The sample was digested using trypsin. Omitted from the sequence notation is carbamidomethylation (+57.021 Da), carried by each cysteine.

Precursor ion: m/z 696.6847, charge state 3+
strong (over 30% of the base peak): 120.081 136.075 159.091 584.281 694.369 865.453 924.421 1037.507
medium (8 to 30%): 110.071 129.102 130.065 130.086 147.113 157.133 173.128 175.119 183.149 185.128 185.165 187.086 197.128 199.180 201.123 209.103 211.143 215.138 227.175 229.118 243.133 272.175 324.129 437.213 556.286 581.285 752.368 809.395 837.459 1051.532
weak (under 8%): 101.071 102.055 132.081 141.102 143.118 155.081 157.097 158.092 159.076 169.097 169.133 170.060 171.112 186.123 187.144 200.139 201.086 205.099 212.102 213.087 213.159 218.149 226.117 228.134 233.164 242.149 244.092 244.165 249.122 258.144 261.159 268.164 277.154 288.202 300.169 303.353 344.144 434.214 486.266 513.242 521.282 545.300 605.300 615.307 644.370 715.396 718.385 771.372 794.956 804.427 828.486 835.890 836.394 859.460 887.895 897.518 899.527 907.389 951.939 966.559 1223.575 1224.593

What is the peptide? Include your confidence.
AHDLFPALWLN[+0.9840]DLFMQR [0.99]

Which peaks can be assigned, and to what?
175.119 is y1, 434.214 is y3, 581.285 is y4, 694.369 is y5, 809.395 is y6, 924.421 is y7, 1037.507 is y8, 1223.575 is y9, 209.103 is b2, 324.129 is b3, 437.213 is b4, 584.281 is b5, 752.368 is b7, 865.453 is b8, 1051.532 is b9, 158.092 is y1-NH3, 907.389 is y7-NH3, 556.286 is a5, 837.459 is a8, 141.102 is PA-CO internal, 157.133 is AL-CO internal, 169.097 is PA internal, 185.128 is AL internal, 201.123 is DL-CO internal, 229.118 is DL internal, 233.164 is LF-CO internal, 261.159 is LF internal, 272.175 is LW-CO internal, 300.169 is LW internal, 344.144 is LN[+0.9840]D internal, 513.242 is HDLF internal, 101.071 is Imm-Q, 110.071 is Imm-H, 120.081 is Imm-F, 159.091 is Imm-W

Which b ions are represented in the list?
b2, b3, b4, b5, b7, b8 and b9.

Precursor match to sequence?
+1.1 ppm, based on a calculated m/z of 696.6839.

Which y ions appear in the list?
y1, y3, y4, y5, y6, y7, y8 and y9.